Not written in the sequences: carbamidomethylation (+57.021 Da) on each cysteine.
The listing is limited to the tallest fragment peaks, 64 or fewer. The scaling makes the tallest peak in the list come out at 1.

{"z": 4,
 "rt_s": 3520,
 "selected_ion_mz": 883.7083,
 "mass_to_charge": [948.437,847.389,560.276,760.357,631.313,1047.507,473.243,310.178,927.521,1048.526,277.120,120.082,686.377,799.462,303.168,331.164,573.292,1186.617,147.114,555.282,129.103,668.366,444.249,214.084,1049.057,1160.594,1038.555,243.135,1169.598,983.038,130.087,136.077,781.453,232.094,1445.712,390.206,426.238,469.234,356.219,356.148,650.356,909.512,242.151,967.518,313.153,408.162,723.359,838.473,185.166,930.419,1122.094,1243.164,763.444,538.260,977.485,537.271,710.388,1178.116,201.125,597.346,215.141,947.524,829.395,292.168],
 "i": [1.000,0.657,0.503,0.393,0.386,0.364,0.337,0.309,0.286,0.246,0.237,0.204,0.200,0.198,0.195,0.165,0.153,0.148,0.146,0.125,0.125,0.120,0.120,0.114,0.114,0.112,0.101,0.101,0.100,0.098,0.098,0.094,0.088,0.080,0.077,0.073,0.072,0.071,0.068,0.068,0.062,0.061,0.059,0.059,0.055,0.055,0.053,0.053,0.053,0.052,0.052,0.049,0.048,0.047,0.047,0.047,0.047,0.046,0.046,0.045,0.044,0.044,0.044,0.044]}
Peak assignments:
147.114  y1
310.178  y2
473.243  y3
560.276  y4
631.313  y5
760.357  y6
847.389  y7
948.437  y8
1047.507  y9
1160.594  y10
232.094  b3
331.164  b4
444.249  b5
573.292  b6
686.377  b7
799.462  b8
927.521  b9
947.524  b17^2
983.038  b18^2
1122.094  b20^2
1186.617  b21^2
1243.164  b22^2
129.103  y1-H2O
130.087  y1-NH3
292.168  y2-H2O
930.419  y8-H2O
214.084  b3-H2O
313.153  b4-H2O
426.238  b5-H2O
555.282  b6-H2O
668.366  b7-H2O
781.453  b8-H2O
909.512  b9-H2O
303.168  a4
201.125  int. VT
215.141  int. LE-CO
242.151  int. LQ
243.135  int. LE
277.120  int. FE
356.148  int. PEE
356.219  int. LEI
390.206  int. FEL
408.162  int. MFE
469.234  int. PEEI
120.082  F immonium
136.077  Y immonium
Top hit: SSGVLEILQPEEIKLQEAMFELVTSEASYYK
Est. probability: 0.99
Mods: none | Chemical formula: C159H251N35O53S | Monoisotopic mass: 3530.7742 Da | Mass error: +8.5 ppm | Share of listed intensity explained: 86% | Taxon: Homo sapiens | Measured neutral mass: 3530.804 Da | Residues whose order the peaks leave open: S1-G3, P10-E17, M19-F20

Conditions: Taxon: Homo sapiens. Digestion of the proteins employed trypsin. Dissociation method: HCD.